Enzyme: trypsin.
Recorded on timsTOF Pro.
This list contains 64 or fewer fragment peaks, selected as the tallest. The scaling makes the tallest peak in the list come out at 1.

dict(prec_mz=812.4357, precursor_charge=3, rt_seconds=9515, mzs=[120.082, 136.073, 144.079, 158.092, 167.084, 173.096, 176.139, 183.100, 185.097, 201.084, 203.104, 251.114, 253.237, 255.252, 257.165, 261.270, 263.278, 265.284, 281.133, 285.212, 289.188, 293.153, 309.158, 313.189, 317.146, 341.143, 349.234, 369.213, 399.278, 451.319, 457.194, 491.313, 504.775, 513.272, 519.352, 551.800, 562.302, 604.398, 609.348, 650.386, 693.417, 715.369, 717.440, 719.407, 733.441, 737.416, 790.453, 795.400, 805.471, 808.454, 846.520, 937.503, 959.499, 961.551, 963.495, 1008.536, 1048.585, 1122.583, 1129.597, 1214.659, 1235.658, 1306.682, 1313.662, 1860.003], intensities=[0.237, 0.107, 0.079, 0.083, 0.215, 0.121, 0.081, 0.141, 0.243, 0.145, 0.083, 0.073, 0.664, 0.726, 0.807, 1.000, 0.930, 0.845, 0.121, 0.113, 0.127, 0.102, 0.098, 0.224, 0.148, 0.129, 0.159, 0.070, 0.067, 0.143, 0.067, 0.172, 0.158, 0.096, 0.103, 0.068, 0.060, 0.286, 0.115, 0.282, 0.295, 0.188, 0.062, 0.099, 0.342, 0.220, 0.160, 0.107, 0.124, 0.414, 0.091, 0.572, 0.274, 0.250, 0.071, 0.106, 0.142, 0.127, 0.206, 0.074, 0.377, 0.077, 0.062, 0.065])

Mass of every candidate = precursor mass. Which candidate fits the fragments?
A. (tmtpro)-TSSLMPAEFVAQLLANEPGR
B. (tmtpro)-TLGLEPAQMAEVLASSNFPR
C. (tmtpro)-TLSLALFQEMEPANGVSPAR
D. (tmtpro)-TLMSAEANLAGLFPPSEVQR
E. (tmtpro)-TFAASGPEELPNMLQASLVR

Best fit: D
b and y ions matched in the spectrum: 1 for A, 1 for B, 1 for C, 12 for D and 0 for E.

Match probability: 99%
Ions assigned:
Imm-F	120.082
y1-17	158.092
y4-18	513.272
b2	519.352
b3	650.386
y6	715.369
b4-18	719.407
b4	737.416
b5-18	790.453
y7-17	795.400
b5	808.454
b6	937.503
y8	959.499
b7	1008.536
b8	1122.583
y10	1129.597
b9	1235.658
b10	1306.682